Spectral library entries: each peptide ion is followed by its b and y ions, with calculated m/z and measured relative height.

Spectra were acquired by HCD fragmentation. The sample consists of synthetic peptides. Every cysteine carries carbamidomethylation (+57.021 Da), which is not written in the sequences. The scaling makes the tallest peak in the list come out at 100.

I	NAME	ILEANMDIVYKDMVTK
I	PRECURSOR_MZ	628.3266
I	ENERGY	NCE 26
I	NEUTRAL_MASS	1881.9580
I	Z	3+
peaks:
147.113	4 <y1>
227.175	24 <b2>
248.160	5 <y2>
347.229	1 <y3>
356.218	3 <b3>
478.269	4 <y4>
548.807	2 <y9(2+)>
593.296	3 <y5>
606.321	3 <y10(2+)>
671.841	4 <y11(2+)>
672.339	3 <b6>
721.391	3 <y6>
728.862	10 <y12(2+)>
764.381	27 <y13(2+)>
787.365	1 <b7>
828.902	100 <y14(2+)>
885.444	42 <y15(2+)>
983.523	7 <y8>
1096.607	3 <y9>
1211.634	4 <y10>

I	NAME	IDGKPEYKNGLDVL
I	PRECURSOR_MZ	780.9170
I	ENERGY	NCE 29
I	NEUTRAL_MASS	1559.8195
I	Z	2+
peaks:
132.102	7 <y1>
229.118	13 <b2>
231.170	7 <y2>
286.140	21 <b3>
414.235	17 <b4>
523.269	7 <b9(2+)>
551.780	7 <b10(2+)>
574.303	12 <y10(2+)>
608.322	8 <b11(2+)>
665.836	42 <b12(2+)>
666.862	29 <y12(2+)>
715.370	27 <b13(2+)>
724.375	21 <y13(2+)>
803.393	9 <b7>
921.504	14 <y8>
931.488	9 <b8>
1147.599	100 <y10>

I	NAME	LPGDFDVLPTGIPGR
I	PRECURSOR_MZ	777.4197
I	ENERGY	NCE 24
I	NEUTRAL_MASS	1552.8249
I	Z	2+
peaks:
175.119	1 <y1>
211.144	6 <b2>
232.140	1 <y2>
268.166	2 <b3>
329.193	48 <y3>
349.203	1 <y7(2+)>
383.193	13 <b4>
405.745	1 <y8(2+)>
442.277	2 <y4>
499.299	4 <y5>
530.261	8 <b5>
586.327	1 <y11(2+)>
600.346	3 <y6>
645.288	13 <b6>
672.351	1 <y13(2+)>
697.399	100 <y7>
720.878	97 <y14(2+)>
744.356	32 <b7>
810.483	38 <y8>
857.440	29 <b8>
909.552	16 <y9>
954.493	1 <b9>
1024.579	14 <y10>
1055.541	1 <b10>
1112.562	4 <b11>
1171.647	10 <y11>
1225.646	14 <b12>
1286.674	3 <y12>
1322.699	1 <b13>
1343.695	12 <y13>
1440.748	1 <y14>

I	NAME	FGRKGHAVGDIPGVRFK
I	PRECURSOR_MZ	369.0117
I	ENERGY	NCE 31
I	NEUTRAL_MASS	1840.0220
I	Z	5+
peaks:
147.113	14 <y1>
228.463	1 <b6(3+)>
235.147	20 <y6(3+)>
275.179	2 <y4(2+)>
294.181	4 <y2>
303.690	14 <y5(2+)>
304.172	9 <b9(3+)>
342.190	30 <b6(2+)>
342.514	4 <b10(3+)>
352.216	100 <y6(2+)>
361.198	4 <b3>
377.709	52 <b7(2+)>
408.758	2 <y7(2+)>
427.243	22 <b8(2+)>
450.282	8 <y3>
455.754	11 <b9(2+)>
489.293	2 <b4>
494.782	1 <y9(2+)>
513.267	97 <b10(2+)>
546.315	2 <b5>
546.318	2 <y15(3+)>
549.351	11 <y4>
569.809	2 <b11(2+)>
606.372	83 <y5>
683.374	8 <b6>
703.425	27 <y6>
754.411	3 <b7>

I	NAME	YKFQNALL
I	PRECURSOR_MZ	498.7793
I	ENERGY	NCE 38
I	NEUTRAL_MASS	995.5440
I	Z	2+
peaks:
132.102	100 <y1>
245.186	32 <y2>
292.166	27 <b2>
341.171	5 <b5(2+)>
376.690	4 <b6(2+)>
439.234	13 <b3>
567.293	11 <b4>
681.336	19 <b5>
752.373	20 <b6>
865.457	4 <b7>

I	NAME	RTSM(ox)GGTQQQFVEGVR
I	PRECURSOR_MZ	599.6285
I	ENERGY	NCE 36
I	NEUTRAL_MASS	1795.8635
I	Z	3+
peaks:
175.119	28 <y1>
246.615	6 <b4(2+)>
258.156	2 <b2>
274.187	2 <y2>
275.126	12 <b5(2+)>
280.164	1 <y5(2+)>
303.637	6 <b6(2+)>
331.209	57 <y3>
354.161	17 <b7(2+)>
418.190	5 <b8(2+)>
460.251	62 <y4>
482.219	12 <b9(2+)>
492.223	19 <b4>
546.249	8 <b10(2+)>
549.245	10 <b5>
559.320	77 <y5>
606.266	33 <b6>
706.388	100 <y6>
707.314	23 <b7>
834.447	51 <y7>
962.505	27 <y8>
963.431	17 <b9>
1090.564	2 <y9>
1091.490	6 <b10>

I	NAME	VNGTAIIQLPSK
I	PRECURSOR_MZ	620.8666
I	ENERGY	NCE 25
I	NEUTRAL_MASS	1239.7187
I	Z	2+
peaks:
147.113	14 <y1>
214.119	52 <b2>
234.145	5 <y2>
271.140	15 <b3>
331.198	68 <y3>
372.188	11 <b4>
443.225	8 <b5>
444.282	26 <y4>
514.311	2 <y10(2+)>
556.309	10 <b6>
571.332	4 <y11(2+)>
572.340	35 <y5>
669.393	4 <b7>
685.424	100 <y6>
797.452	5 <b8>
798.508	77 <y7>
869.545	84 <y8>
910.536	7 <b9>
970.593	21 <y9>
1027.615	73 <y10>
1141.658	13 <y11>

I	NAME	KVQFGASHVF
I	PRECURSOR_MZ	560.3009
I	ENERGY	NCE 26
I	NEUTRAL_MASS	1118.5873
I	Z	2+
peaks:
166.086	4 <y1>
228.171	6 <b2>
265.155	12 <y2>
356.229	3 <b3>
402.214	4 <y3>
428.227	100 <b8(2+)>
446.719	1 <y8(2+)>
477.761	89 <b9(2+)>
489.246	4 <y4>
496.253	1 <y9(2+)>
503.298	3 <b4>
617.304	7 <y6>
631.356	3 <b6>
718.388	10 <b7>
764.373	11 <y7>
855.447	27 <b8>
892.431	12 <y8>
991.500	11 <y9>

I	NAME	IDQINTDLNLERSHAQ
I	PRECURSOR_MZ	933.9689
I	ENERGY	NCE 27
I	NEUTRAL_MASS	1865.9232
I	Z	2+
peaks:
147.076	6 <y1>
218.114	10 <y2>
229.118	8 <b2>
355.172	13 <y3>
357.177	100 <b3>
442.204	12 <y4>
470.261	20 <b4>
534.283	3 <y9(2+)>
584.304	10 <b5>
598.306	24 <y5>
642.321	5 <y11(2+)>
685.352	7 <b6>
699.342	24 <y12(2+)>
727.348	22 <y6>
755.884	25 <y13(2+)>
756.886	3 <b13(2+)>
800.378	15 <b7>
819.913	71 <y14(2+)>
825.416	62 <b14(2+)>
840.432	20 <y7>
860.934	83 <b15(2+)>
877.427	31 <y15(2+)>
913.463	5 <b8>
954.475	35 <y8>
1027.505	5 <b9>
1067.559	41 <y9>
1140.589	5 <b10>
1182.586	32 <y10>
1269.632	3 <b11>
1283.634	41 <y11>
1397.677	78 <y12>
1425.733	10 <b12>
1510.761	15 <y13>
1512.765	12 <b13>
1649.824	5 <b14>

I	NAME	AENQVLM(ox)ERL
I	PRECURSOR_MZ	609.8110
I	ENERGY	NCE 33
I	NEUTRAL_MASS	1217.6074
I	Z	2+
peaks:
132.102	1 <y1>
201.087	31 <b2>
288.203	10 <y2>
315.130	13 <b3>
339.186	3 <y5(2+)>
417.246	14 <y3>
443.188	15 <b4>
542.257	6 <b5>
564.281	36 <y4>
677.365	100 <y5>
776.433	62 <y6>
904.492	19 <y7>
1018.535	23 <y8>